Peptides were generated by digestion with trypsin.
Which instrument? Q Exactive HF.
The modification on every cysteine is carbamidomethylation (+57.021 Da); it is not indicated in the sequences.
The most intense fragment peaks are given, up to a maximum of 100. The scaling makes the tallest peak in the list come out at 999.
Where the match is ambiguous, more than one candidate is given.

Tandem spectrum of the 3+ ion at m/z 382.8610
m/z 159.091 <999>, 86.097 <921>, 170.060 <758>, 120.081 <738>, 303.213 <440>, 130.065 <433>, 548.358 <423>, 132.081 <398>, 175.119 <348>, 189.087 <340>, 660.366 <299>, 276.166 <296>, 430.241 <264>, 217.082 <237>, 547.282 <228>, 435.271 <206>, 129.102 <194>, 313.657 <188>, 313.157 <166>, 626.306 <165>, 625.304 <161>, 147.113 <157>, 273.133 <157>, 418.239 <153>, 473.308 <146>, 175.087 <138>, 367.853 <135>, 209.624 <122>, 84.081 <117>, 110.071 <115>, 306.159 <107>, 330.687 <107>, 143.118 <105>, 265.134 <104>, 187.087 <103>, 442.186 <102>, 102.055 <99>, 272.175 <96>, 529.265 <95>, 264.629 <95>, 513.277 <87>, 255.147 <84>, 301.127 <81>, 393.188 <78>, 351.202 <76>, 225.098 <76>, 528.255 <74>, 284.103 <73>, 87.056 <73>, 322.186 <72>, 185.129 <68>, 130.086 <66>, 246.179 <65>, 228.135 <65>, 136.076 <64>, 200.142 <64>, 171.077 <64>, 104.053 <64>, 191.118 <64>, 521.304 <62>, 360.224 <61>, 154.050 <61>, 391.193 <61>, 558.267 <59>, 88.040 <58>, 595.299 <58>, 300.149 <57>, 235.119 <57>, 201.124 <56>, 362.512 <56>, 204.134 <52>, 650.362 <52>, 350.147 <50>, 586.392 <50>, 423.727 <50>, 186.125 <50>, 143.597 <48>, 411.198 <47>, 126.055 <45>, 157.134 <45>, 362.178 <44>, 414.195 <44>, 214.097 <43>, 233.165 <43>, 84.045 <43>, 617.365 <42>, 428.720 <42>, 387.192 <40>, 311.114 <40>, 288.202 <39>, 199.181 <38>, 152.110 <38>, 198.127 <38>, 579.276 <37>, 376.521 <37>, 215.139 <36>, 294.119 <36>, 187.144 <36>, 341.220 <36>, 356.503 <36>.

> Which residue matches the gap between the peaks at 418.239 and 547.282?
gap=129.043; residue=glutamate (E); residue mass=129.043

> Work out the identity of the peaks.
y1 +R 175.119 | y2 +K 303.213 | y2(2+) 152.110 | y3 +D 418.239 | y3(2+) 209.624 | y4 +E 547.282 | y5 +L 660.366 | y5(2+) 330.687 | y6(2+) +W 423.727 | b2 +WN 301.127 | y2-NH3(2+) 143.597 | b2-NH3 284.103 | a2 273.133 | imm E-H2O 84.045 | imm K-NH3 84.081 | imm L/I 86.097 | imm N 87.056 | imm D 88.040 | imm E 102.055 | imm W 159.091

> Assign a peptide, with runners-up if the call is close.
#1 WNWLEDKR, probability 99%
Probably co-isolated: SHSVFLINVK [z=3] - y1 147.113 | b2 225.098 | y2 246.179 | y3 360.224 | b4 411.198 | y4 473.308 | b5 558.267 | y5 586.392